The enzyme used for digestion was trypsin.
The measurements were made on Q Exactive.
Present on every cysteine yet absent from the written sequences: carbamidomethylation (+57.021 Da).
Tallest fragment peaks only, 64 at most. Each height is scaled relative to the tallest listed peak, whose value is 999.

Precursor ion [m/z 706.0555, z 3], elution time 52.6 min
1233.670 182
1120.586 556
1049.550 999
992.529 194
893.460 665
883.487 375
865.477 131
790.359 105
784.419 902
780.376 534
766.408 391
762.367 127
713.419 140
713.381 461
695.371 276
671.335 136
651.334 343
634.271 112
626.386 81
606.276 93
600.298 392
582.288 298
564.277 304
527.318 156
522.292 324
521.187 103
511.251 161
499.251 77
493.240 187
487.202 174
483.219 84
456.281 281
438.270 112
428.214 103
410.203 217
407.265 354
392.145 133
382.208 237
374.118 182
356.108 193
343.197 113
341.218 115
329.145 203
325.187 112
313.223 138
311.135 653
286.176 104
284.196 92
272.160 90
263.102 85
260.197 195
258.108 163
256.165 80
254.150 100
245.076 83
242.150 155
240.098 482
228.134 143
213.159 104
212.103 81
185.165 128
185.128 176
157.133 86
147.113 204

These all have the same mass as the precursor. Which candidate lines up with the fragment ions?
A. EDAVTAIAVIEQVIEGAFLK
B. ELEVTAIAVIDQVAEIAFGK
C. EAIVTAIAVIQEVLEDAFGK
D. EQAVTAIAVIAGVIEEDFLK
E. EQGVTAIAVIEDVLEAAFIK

The answer is EQAVTAIAVIAGVIEEDFLK, option D. Matched b and y ions per candidate: 4 for A, 1 for B, 2 for C, 18 for D and 4 for E.

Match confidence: very strong
Peak annotations:
147.113 y1+
260.197 y2+
407.265 y3+
522.292 y4+
651.334 y5+
780.376 y6+
893.460 y7+
992.529 y8+
1049.550 y9+
1120.586 y10+
1233.670 y11+
258.108 b2+
329.145 b3+
428.214 b4+
600.298 b6+
713.381 b7+
784.419 b8+
883.487 b9+
762.367 y6-H2O+
240.098 b2-H2O+
311.135 b3-H2O+
410.203 b4-H2O+
511.251 b5-H2O+
582.288 b6-H2O+
695.371 b7-H2O+
766.408 b8-H2O+
865.477 b9-H2O+
157.133 AI-CO internal
185.128 AI internal
185.165 VI-CO internal
213.159 VI internal
228.134 AGV internal
242.150 IAG internal
245.076 ED internal
254.150 AVT-H2O internal
256.165 AIA internal
263.102 DF internal
272.160 AVT internal
284.196 IAV internal
286.176 TAI internal
341.218 VIAG internal
343.197 AVTA internal
356.108 EED-H2O internal
374.118 EED internal
392.145 EDF internal
487.202 IEED internal
521.187 EEDF internal